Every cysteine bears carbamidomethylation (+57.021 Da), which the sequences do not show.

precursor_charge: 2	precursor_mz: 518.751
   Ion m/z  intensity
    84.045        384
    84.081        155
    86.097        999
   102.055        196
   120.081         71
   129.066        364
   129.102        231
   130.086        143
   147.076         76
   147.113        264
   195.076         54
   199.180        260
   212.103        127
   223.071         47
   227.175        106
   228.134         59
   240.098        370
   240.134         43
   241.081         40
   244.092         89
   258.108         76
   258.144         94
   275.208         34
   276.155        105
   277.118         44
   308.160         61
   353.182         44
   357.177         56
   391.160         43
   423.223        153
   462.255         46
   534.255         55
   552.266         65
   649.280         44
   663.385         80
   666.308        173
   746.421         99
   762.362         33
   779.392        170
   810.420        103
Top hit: EQLNEFEK [0.99]
Modified residues: none; Explained intensity: 73%; Backbone bonds with an ion: 6 of 7; Precursor neutral mass: 1035.487 Da
Matched peaks:
84.045: imm. E-H2O
84.081: imm. K-NH3
86.097: imm. L/I
102.055: a1
120.081: imm. F
129.102: y1-H2O
130.086: y1-NH3
147.113: y1
228.134: int. LN
240.098: b2-H2O
241.081: b2-NH3
244.092: int. NE
258.108: b2
258.144: y2-H2O
276.155: y2
277.118: int. EF
353.182: b3-H2O
357.177: int. LNE
391.160: int. NEF
423.223: y3
534.255: y4-H2O
552.266: y4
649.280: y5-NH3
666.308: y5
762.362: y6-NH3
779.392: y6

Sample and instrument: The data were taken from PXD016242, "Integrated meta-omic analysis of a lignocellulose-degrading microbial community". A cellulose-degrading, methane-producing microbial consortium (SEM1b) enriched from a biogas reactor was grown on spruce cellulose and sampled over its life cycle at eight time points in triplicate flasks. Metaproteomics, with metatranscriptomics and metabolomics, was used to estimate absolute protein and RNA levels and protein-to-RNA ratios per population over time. Sample conditions: organism: SEM1b microbial consortium (Ruminiclostridium thermocellum, Coprothermobacter proteolyticus, Methanothermobacter thermautotrophicus and others); material: cells from culture; medium: spruce cellulose medium; time: 13 h. Proteolysis was carried out with trypsin. Instrument: Q Exactive, HCD.